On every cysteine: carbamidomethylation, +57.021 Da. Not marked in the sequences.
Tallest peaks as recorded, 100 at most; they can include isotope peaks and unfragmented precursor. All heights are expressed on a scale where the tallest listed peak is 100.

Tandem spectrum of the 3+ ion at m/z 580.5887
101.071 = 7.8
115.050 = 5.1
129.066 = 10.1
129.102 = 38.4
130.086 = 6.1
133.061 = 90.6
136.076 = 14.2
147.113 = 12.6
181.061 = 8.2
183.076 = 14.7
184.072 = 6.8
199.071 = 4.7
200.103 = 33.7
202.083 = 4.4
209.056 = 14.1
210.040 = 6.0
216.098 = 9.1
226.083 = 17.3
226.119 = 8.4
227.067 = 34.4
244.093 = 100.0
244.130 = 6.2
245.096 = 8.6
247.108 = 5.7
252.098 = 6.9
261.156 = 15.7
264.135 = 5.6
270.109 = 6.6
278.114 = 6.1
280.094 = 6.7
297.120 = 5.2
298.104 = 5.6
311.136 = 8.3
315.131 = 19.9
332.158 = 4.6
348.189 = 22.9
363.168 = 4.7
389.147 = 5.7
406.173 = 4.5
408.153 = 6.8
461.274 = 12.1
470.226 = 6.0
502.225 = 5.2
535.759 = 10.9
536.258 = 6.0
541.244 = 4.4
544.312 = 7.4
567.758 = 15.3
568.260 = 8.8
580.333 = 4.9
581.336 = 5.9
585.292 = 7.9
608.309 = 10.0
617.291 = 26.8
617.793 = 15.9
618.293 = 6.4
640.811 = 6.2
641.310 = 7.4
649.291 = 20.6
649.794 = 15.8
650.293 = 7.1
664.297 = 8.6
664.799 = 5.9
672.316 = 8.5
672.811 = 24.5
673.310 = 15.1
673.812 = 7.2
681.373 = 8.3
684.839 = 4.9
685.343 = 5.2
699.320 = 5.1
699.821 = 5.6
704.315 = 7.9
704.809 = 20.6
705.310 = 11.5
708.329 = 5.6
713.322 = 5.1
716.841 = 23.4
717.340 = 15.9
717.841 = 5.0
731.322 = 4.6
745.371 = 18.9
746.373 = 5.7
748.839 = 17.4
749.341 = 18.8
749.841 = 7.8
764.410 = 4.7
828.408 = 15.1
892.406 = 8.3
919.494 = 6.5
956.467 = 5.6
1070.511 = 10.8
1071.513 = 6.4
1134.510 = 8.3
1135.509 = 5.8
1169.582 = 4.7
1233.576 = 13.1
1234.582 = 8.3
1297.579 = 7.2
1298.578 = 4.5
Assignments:
mz,ion
147.113,y1 +K
261.156,y2 +N
348.189,y3 +S
461.274,y4 +L
608.309,y5 +M(+15.99)
745.371,y6 +H
892.406,y7 +M(+15.99)
1134.510,y9 +NQ
567.758,y9(2+)
1297.579,y10 +Y
649.291,y10(2+)
713.322,y11(2+) +Q
748.839,y12(2+) +A
244.093,b2 +DQ
315.131,b3 +A
129.102,y1-H2O
130.086,y1-NH3
244.130,y2-NH3
544.312,y5-CH4SO
681.373,y6-CH4SO
828.408,y7-CH4SO
956.467,y8-CH4SO
502.225,y8-NH3(2+)
1070.511,y9-CH4SO
535.759,y9-CH4SO(2+)
1233.576,y10-CH4SO
617.291,y10-CH4SO(2+)
704.315,y11-H2O(2+)
704.809,y11-NH3(2+)
716.841,y12-CH4SO(2+)
226.083,b2-H2O
227.067,b2-NH3
297.120,b3-H2O
298.104,b3-NH3
216.098,a2
184.072,int(SN-H2O)
200.103,int(QA)
202.083,int(SN)
278.114,int(YN)
363.168,int(AQY)
406.173,int(QYN)
101.071,imm(Q)
136.076,imm(Y)
245.096,b2 iso1
536.258,y9-CH4SO(2+) iso1
568.260,y9(2+) iso1
617.793,y10-CH4SO(2+) iso1
618.293,y10-CH4SO(2+) iso2
649.794,y10(2+) iso1
650.293,y10(2+) iso2
705.310,y11-NH3(2+) iso1
717.340,y12-CH4SO(2+) iso1
717.841,y12-CH4SO(2+) iso2
746.373,y6 iso1
749.341,y12(2+) iso1
749.841,y12(2+) iso2
1071.513,y9-CH4SO iso1
1135.509,y9 iso1
1234.582,y10-CH4SO iso1
1298.578,y10 iso1
Candidate: DQAQYNQM(+15.99)HM(+15.99)LSNK (prob. 99%)
PTMs: oxidation on M8 and oxidation on M10
Calculated mass: 1738.7403 Da
Share of listed intensity explained: 68%

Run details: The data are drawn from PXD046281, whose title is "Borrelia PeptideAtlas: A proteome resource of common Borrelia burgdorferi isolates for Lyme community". In terms of species, the sample is from Borreliella burgdorferi. Conditions of this sample: run type: fraction series; strain: B31-5A4; extract: total proteome, high pH reversed-phase fractionation; fraction: fraction 13.